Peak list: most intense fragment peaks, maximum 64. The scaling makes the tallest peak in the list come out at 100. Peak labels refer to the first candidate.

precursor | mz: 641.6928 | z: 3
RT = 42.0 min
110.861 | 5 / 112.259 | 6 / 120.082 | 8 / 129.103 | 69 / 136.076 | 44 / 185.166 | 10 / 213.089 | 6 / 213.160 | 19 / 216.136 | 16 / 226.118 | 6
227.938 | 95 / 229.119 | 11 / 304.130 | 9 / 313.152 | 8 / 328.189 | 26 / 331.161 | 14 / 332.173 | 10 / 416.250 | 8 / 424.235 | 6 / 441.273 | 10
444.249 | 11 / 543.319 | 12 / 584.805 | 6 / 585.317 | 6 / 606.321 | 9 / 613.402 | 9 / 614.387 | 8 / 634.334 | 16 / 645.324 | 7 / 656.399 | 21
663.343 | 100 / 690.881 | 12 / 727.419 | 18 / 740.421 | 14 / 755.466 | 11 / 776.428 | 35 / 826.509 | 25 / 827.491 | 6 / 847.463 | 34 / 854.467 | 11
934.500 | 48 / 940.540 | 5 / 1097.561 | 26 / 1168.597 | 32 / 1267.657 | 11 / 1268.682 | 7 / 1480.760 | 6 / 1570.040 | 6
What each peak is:
129.10,y1-H2O
136.08,imm Y
185.17,internal IV-CO
213.16,internal IV
216.14,b2
229.12,internal DI
313.15,b3-H2O
328.19,internal DIV
331.16,b3
332.17,y6++
416.25,a4
424.24,y8++
441.27,internal DIVL
444.25,b4
543.32,b5
584.81,y11++
606.32,y5
634.33,y12++
645.32,y6-H2O
656.40,b6
663.34,y6
690.88,y13++
740.42,y14++
755.47,b7
776.43,y7
826.51,b8
847.46,y8
854.47,y16++
934.50,y9
1097.56,y10
1168.60,y11
1267.66,y12
Likeliest peptide: SKDIVLVAYSALGTSRDK - 0.99
Molecular formula: C84H143N23O28
Calculated monoisotopic mass: 1922.0473 Da
Precursor mass error: +4.8 ppm
Cleavages seen: 12 of 17
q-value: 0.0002
Protein: Aldo-keto reductase family 1 member C1 homolog isoform X1 (LOC101719086, A0AAX6PTS7)
Species: Heterocephalus glaber
Measured neutral mass: 1922.057 Da

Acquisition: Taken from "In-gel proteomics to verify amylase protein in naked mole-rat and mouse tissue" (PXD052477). The study covers Mus musculus and Heterocephalus glaber. The study asks how naked mole-rat hearts handle glycogen under anoxia and whether amylase protein is present in naked mole-rat and mouse organs. Heart, liver and brain homogenates from both species were separated by SDS-PAGE, and bands in the expected amylase size ranges were excised and analysed by proteomics to verify amylase. The sample: extract: in-gel tryptic digest. The digest was prepared with trypsin. Instrument: Orbitrap Exploris 480, HCD.